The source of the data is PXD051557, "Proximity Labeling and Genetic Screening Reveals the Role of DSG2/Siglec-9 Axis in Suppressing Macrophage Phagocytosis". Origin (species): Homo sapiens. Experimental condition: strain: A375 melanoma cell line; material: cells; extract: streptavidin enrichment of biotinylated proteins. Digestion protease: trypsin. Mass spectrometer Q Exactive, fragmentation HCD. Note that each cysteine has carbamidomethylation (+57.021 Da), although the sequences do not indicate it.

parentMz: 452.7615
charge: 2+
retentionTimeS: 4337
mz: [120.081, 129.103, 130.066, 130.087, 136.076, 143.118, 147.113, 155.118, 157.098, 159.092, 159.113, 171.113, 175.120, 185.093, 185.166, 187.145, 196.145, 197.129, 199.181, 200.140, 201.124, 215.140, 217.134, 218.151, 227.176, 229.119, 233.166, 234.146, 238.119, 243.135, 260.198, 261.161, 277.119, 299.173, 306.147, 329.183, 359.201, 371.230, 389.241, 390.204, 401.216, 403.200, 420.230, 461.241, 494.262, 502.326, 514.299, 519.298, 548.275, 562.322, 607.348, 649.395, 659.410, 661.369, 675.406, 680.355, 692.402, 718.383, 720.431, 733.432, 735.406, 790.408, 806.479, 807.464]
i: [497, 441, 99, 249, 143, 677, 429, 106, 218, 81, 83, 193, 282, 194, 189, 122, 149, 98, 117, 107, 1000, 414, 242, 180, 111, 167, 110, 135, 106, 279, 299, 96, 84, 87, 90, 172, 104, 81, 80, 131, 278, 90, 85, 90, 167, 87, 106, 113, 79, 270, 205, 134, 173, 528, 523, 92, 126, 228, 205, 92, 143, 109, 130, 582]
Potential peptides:
  PSAFLELK - 99%
Modifications: none; Chemical formula: C43H69N9O12; Mass error: +2.1 ppm; Matched intensity: 31%; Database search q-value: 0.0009; Measured neutral mass: 903.508 Da
Assigned peaks:
m/z 147.113: y1 +K
m/z 260.198: y2 +L
m/z 389.241: y3 +E
m/z 502.326: y4 +L
m/z 649.395: y5 +F
m/z 720.431: y6 +A
m/z 807.464: y7 +S
m/z 185.093: b2 +PS
m/z 403.200: b4 +AF
m/z 129.103: y1-H2O
m/z 130.087: y1-NH3
m/z 371.230: y3-H2O
m/z 238.119: b3-H2O
m/z 157.098: a2
m/z 306.147: internal SAF
m/z 390.204: internal FLE
m/z 461.241: internal AFLE
m/z 120.081: imm(F)